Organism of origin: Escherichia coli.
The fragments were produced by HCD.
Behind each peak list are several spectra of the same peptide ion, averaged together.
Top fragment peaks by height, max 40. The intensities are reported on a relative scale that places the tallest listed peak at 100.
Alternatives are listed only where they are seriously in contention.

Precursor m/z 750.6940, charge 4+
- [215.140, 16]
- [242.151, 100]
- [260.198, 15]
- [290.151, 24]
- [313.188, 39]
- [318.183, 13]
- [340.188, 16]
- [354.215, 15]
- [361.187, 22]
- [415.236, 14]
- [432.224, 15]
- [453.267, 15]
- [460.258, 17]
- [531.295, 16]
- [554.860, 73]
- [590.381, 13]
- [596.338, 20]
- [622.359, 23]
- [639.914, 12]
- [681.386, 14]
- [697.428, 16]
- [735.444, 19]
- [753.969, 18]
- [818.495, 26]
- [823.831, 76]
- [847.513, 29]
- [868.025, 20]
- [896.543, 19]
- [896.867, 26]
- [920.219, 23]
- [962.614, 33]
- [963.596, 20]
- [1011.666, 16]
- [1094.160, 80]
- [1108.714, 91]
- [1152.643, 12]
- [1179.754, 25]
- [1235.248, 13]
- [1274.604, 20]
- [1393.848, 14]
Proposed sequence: AAVAFAPGKPLEIVEIDVAPPKKGEVLIK
Estimated probability: 0.99
Theoretical neutral mass: 2998.7471 Da
Intensity explained: 79%
Bond coverage: 15 of 28
Source protein: S-(hydroxymethyl)glutathione dehydrogenase (frmA, P25437)
Residues the ladder does not order: A1-V3, P7-K9, P10-E12, P21-L27, I28-K29
Interpreted peaks: 242.151 = b3 | 260.198 = y2 | 290.151 = int AFA | 313.188 = b4 | 318.183 = int VAF | 340.188 = int PLE | 354.215 = int APGK | 453.267 = int PLEI | 460.258 = b5 | 531.295 = b6 | 554.860 = y10++ | 590.381 = y11++ | 622.359 = int PGKPLE | 639.914 = y12++ | 681.386 = int PLEIVE | 697.428 = y13++ | 753.969 = y14++ | 818.495 = y15++ | 823.831 = y23+++ | 847.513 = y24+++ | 868.025 = y16++ | 920.219 = y26+++ | 1011.666 = y9 | 1094.160 = y20++ | 1108.714 = y10 | 1152.643 = b12 | 1179.754 = y11 | 1235.248 = y23++ | 1393.848 = y13